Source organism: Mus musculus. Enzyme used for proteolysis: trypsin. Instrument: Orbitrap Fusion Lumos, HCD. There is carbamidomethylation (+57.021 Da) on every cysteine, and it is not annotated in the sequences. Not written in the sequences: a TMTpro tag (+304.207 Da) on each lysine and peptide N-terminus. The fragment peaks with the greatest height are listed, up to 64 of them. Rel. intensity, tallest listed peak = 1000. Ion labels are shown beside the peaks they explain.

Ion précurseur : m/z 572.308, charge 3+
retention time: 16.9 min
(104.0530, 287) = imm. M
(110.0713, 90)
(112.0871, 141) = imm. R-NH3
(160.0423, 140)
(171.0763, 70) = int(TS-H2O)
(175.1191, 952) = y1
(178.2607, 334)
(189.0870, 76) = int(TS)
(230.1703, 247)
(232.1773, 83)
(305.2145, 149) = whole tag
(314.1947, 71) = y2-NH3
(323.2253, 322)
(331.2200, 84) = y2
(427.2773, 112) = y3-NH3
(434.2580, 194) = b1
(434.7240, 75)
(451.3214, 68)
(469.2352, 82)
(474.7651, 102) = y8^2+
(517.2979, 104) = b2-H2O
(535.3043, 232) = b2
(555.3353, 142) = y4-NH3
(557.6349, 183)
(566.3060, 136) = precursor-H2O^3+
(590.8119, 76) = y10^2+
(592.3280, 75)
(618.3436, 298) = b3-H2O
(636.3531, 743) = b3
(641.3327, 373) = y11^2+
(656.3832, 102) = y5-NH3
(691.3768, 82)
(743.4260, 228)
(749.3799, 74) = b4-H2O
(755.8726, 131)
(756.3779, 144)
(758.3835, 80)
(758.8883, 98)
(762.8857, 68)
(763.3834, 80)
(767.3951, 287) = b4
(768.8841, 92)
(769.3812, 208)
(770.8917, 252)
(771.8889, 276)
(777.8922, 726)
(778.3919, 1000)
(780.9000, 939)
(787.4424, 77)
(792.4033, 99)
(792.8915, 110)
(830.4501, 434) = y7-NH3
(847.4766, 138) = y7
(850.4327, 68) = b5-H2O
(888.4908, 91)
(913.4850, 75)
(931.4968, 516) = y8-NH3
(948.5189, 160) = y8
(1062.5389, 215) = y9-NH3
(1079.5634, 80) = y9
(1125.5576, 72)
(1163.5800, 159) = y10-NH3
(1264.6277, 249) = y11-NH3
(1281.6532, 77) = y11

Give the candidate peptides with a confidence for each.
ETTMTSSTQIRR (99%)

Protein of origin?
Titin (Ttn, A2ASS6), residues 360 to 371.